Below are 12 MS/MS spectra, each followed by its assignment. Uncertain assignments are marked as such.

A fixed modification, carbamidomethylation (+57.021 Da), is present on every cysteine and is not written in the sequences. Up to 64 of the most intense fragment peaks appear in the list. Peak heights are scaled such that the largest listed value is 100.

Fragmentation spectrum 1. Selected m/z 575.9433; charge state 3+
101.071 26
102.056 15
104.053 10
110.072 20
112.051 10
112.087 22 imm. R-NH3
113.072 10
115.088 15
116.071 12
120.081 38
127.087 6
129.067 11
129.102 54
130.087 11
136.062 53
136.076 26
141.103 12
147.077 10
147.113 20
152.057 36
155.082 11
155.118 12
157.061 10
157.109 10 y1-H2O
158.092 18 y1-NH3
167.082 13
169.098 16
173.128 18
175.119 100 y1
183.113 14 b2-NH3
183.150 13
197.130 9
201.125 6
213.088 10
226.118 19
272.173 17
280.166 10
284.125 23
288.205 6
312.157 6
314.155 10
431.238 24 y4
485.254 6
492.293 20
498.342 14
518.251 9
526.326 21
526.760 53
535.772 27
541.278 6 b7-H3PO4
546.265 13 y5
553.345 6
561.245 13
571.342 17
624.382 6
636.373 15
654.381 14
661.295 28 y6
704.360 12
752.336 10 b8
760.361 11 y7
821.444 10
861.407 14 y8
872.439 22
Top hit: KASAGGS[Phospho]LLTVDDAANR
P(correct): 0.55
Other candidates: KAS[Phospho]AGGSLLTVDDAANR - 0.40
Protein: DUF8004 domain-containing protein (NCU10529, V5IQC9) | Protein's organism: Neurospora crassa

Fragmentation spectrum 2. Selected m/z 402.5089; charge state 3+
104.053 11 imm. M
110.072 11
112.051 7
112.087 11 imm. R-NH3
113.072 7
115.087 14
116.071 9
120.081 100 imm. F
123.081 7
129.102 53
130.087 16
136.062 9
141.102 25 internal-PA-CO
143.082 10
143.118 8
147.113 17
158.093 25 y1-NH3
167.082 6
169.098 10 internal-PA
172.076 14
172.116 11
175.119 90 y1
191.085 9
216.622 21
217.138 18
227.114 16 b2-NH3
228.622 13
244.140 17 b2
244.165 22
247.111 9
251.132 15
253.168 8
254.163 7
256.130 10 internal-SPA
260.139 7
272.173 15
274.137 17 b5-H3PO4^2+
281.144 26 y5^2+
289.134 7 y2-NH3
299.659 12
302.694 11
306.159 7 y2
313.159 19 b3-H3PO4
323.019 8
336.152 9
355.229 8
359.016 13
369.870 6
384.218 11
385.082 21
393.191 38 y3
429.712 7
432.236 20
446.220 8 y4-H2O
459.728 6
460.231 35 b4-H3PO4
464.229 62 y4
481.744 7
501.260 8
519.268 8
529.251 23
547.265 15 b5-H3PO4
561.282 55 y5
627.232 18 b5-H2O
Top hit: SRS[Phospho]FSPASMR
P(correct): 0.90
Other candidates: none close
Elemental formula: C46H77N16O18PS | Error: -0.9 ppm | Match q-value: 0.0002 | Protein: Uncharacterized protein (NCU07541, Q7S307) | Protein's organism: Neurospora crassa

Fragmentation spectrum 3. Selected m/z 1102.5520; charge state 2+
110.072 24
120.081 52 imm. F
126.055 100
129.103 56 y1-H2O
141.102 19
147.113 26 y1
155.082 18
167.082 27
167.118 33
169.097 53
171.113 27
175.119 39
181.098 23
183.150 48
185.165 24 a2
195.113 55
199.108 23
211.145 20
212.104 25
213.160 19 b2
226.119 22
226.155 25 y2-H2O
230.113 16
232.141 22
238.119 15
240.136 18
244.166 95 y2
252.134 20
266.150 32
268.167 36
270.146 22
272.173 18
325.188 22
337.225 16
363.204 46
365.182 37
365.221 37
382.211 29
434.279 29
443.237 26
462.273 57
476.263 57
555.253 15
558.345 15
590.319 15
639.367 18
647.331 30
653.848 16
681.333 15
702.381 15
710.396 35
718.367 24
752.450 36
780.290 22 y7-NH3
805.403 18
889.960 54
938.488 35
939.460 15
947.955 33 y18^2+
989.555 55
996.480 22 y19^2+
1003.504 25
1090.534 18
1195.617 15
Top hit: LVPPPAVTSFVALDQGNSS[Phospho]PK
P(correct): 0.55
Other candidates: LVPPPAVTSFVALDQGNS[Phospho]SPK - 0.05; other - 0.40

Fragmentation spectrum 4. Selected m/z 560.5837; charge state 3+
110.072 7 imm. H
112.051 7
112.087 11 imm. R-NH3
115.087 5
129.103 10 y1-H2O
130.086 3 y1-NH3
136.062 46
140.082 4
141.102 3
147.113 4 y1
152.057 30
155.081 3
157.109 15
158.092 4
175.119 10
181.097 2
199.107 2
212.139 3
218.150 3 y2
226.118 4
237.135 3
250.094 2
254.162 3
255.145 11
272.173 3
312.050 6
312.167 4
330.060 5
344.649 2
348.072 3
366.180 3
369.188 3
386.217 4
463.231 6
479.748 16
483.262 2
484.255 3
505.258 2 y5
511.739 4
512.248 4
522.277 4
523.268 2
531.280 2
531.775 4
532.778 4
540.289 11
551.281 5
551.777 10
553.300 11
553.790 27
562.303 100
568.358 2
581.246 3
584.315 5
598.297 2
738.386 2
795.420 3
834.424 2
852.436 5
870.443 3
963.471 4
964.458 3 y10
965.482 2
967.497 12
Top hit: ARS[Phospho]PSHSAEATASEAK
P(correct): 0.45
Other candidates: ARSPS[Phospho]HSAEATASEAK - 0.30; ARSPSHSAEAT[Phospho]ASEAK - 0.05; ARSPSHS[Phospho]AEATASEAK - 0.05
Protein: Rrn9 domain-containing protein (NCU00926, Q7SFC1) | Protein's organism: Neurospora crassa

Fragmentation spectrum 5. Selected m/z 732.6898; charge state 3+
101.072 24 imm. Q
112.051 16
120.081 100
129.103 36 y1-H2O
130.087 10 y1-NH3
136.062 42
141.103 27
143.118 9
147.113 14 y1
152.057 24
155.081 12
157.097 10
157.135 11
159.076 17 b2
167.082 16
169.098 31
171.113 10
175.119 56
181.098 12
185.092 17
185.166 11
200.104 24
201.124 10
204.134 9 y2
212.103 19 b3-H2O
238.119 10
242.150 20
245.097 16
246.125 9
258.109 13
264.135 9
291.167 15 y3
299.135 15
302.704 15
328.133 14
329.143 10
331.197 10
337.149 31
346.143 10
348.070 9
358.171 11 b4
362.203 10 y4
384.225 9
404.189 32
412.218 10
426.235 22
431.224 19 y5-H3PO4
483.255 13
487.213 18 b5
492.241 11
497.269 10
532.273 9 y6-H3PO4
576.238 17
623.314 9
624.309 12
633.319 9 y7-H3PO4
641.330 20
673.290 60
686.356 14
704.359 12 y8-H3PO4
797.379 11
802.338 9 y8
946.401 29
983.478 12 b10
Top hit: ASAQEPSIQAVALQATTS[Phospho]ASGK
P(correct): 0.85
Other candidates: ASAQEPSIQAVALQATT[Phospho]SASGK - 0.10
Elemental formula: C88H151N26O37P | Error: +0.2 ppm | Protein: Sphingoid long chain base kinase 4 (NCU07937, V5ILX8) | Protein's organism: Neurospora crassa

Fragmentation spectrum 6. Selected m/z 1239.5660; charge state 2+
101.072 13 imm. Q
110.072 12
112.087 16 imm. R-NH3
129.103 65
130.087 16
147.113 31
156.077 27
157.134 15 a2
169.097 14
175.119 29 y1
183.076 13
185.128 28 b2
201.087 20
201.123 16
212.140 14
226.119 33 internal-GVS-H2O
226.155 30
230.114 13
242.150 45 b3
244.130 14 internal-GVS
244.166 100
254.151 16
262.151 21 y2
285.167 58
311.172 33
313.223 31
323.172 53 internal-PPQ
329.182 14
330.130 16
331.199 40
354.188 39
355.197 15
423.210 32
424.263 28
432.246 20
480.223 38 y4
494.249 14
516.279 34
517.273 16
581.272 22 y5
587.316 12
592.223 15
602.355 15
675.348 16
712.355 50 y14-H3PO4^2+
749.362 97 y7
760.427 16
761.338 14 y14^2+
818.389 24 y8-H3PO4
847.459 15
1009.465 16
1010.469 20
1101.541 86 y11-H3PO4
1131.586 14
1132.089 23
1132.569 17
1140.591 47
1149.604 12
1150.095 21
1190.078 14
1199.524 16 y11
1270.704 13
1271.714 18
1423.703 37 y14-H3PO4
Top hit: ALGVSLGDDEPPQPSVS[Phospho]PATSMSR
P(correct): 0.85
Other candidates: other - 0.15
Elemental formula: C100H165N28O41PS | Error: +1.2 ppm | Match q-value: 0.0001 | Protein: Myosin class II heavy chain (NCU09104, Q7SFP6) | Protein's organism: Neurospora crassa

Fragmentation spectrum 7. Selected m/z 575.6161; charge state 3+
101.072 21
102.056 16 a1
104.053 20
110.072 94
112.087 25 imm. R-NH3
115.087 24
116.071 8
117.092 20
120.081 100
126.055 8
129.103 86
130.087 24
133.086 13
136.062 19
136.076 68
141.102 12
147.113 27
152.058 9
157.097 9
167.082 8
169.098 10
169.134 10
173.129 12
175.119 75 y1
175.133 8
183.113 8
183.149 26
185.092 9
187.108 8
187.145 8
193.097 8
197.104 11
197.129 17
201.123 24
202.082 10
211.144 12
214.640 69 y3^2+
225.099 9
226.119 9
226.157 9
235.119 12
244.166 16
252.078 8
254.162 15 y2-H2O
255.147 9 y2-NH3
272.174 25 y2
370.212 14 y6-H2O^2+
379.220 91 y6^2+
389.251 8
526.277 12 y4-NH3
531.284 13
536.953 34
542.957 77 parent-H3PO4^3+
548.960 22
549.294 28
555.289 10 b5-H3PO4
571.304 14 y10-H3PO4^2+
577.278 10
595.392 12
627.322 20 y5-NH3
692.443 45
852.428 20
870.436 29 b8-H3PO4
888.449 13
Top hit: ESLRS[Phospho]LSDLTDRPR
P(correct): 0.50
Other candidates: ESLRSLS[Phospho]DLTDRPR - 0.30; other - 0.20
Protein: DUF7624 domain-containing protein (NCU02606, V5IRH4) | Protein's organism: Neurospora crassa

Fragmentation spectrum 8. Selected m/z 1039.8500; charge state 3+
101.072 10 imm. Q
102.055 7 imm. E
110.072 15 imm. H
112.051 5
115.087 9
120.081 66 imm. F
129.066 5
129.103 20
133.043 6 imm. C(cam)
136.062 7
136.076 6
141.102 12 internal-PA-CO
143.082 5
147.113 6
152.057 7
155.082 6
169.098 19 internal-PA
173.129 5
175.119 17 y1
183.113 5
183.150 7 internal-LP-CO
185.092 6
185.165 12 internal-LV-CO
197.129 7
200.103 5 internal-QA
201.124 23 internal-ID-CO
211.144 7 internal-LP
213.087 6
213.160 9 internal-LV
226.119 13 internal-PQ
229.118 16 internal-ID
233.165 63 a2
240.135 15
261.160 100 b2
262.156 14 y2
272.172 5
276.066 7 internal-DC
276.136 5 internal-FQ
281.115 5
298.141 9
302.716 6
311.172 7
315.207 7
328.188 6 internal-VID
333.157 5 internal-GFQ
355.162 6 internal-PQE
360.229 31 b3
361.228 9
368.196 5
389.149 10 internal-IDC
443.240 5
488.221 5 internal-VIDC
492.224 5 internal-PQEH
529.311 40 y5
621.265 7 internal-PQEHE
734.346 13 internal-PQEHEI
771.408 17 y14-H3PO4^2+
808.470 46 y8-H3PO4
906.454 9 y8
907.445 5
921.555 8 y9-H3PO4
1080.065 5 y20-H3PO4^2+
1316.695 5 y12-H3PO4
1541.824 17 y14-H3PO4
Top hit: FLVIDCITGFQALPQEHEIPLS[Phospho]PAVSR
P(correct): 0.90
Other candidates: none close
Elemental formula: C138H218N35O43PS | Error: -4.0 ppm | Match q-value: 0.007 | Protein: Helicase-like protein (NCU09097, Q7SFQ3) | Protein's organism: Neurospora crassa

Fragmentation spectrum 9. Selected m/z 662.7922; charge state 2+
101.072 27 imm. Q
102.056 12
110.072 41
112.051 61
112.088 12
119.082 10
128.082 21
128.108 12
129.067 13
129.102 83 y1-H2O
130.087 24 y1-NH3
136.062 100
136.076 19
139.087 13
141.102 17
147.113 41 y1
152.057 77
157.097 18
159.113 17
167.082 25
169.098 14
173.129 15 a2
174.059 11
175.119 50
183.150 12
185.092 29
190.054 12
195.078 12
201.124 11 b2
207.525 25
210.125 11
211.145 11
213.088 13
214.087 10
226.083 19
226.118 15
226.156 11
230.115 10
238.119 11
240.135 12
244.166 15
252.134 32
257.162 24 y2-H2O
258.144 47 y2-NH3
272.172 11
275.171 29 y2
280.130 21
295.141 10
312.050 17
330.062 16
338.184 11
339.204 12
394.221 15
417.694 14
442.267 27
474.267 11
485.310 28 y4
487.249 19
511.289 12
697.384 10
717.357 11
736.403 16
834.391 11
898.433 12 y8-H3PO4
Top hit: VTQS[Phospho]DDNPLQK
P(correct): 0.99
Other candidates: none close
Elemental formula: C51H86N15O24P | Error: -0.7 ppm | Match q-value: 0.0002 | Protein: Purine-cytosine permease FCY21 (NCU04195, Q1K7D7) | Protein's organism: Neurospora crassa

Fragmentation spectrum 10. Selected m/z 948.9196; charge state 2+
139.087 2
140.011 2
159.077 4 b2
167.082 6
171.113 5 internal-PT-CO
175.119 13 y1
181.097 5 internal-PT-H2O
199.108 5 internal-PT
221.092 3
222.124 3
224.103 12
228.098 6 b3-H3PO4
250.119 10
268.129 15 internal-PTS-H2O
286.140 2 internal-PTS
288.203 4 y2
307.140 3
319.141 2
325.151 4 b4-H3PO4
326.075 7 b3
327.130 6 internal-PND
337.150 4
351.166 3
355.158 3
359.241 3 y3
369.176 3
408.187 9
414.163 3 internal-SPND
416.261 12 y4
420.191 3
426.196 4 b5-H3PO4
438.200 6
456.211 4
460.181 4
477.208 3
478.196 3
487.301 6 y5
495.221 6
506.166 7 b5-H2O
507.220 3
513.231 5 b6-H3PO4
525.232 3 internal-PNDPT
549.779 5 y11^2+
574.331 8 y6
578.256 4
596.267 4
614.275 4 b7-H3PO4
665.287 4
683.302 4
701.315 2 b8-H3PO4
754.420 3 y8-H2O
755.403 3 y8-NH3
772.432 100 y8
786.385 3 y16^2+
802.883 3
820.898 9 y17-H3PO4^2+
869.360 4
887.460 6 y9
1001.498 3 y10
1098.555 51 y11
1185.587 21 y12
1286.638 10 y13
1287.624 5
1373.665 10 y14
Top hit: TGS[Phospho]PTSTSPNDPTSAGAIR
P(correct): 0.99
Other candidates: none close
Elemental formula: C73H122N23O34P | Error: -0.8 ppm | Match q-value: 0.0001 | Protein: RNA binding protein Jsn1 (NCU06199, Q7SBC4) | Protein's organism: Neurospora crassa

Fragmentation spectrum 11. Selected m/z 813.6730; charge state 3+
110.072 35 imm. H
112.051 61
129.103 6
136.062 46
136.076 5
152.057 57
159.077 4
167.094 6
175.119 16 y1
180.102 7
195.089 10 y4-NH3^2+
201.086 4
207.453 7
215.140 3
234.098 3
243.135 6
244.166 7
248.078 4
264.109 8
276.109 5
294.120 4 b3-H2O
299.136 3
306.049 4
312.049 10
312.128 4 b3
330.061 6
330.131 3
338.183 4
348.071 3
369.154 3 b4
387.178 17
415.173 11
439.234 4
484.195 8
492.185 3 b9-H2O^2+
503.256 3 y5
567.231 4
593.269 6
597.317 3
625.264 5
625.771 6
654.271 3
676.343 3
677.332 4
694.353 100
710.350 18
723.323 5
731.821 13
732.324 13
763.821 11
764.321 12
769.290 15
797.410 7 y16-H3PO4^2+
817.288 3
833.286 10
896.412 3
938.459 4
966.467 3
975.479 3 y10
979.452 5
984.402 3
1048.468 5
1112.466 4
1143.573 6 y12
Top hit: SSHGPDS[Phospho]PRQS[Phospho]PASASINPSSGR
P(correct): 0.75
Other candidates: S[Phospho]SHGPDSPRQS[Phospho]PASASINPSSGR - 0.05; other - 0.20
Protein: Uncharacterized protein (NCU00388, Q7RYS2) | Protein's organism: Neurospora crassa

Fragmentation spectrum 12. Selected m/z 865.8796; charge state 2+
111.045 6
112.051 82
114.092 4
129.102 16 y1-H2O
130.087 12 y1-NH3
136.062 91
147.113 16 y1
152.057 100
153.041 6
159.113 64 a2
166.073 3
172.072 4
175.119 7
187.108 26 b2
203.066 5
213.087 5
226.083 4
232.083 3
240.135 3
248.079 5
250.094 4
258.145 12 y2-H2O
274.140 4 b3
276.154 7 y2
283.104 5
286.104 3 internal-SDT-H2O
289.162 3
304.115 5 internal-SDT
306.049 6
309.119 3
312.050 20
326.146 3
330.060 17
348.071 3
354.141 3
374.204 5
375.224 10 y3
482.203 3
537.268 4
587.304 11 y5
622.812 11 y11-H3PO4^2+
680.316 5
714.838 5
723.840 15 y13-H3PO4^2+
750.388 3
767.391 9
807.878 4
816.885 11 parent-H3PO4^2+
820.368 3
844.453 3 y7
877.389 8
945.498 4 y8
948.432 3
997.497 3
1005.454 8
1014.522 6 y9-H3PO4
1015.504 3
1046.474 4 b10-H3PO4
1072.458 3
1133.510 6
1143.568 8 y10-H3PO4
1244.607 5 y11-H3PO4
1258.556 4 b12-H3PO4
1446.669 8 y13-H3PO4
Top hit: SVSDTES[Phospho]TTRPDVEK
P(correct): 0.50
Other candidates: SVSDT[Phospho]ESTTRPDVEK - 0.45
Protein: Nitrate/nitrite transporter (nit-10, Q7RZ10) | Protein's organism: Neurospora crassa

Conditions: Origin (species): Neurospora crassa. Protease used: trypsin. Spectra from Q Exactive.